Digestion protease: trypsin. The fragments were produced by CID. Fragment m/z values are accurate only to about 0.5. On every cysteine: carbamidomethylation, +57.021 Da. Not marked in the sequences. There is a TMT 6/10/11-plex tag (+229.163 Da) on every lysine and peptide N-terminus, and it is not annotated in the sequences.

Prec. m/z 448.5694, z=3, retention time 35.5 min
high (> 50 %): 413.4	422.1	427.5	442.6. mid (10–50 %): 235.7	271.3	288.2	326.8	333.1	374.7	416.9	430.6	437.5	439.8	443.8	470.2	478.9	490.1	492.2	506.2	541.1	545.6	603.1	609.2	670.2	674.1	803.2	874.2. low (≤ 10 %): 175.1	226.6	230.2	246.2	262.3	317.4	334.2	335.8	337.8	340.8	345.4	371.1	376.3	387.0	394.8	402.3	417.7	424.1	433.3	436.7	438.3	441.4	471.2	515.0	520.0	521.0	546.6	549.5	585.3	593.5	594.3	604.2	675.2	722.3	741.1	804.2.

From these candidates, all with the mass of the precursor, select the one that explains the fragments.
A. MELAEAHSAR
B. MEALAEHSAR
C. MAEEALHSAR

A, i.e. MELAEAHSAR.

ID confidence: 99%
Ion assignments: 470.2 = y4; 235.7 = y4²⁺; 541.1 = y5; 271.3 = y5²⁺; 670.2 = y6; 335.8 = y6²⁺; 741.1 = y7; 371.1 = y7²⁺; 427.5 = y8²⁺; 492.2 = y9²⁺; 490.1 = b2; 603.1 = b3; 674.1 = b4; 803.2 = b5; 402.3 = b5²⁺; 874.2 = b6; 437.5 = b6²⁺; 506.2 = b7²⁺; 326.8 = y6-H2O²⁺; 333.1 = y3 or a1; 442.6 = prec-H2O³⁺; 471.2 = y4 13C; 604.2 = b3 13C; 675.2 = b4 13C; 804.2 = b5 13C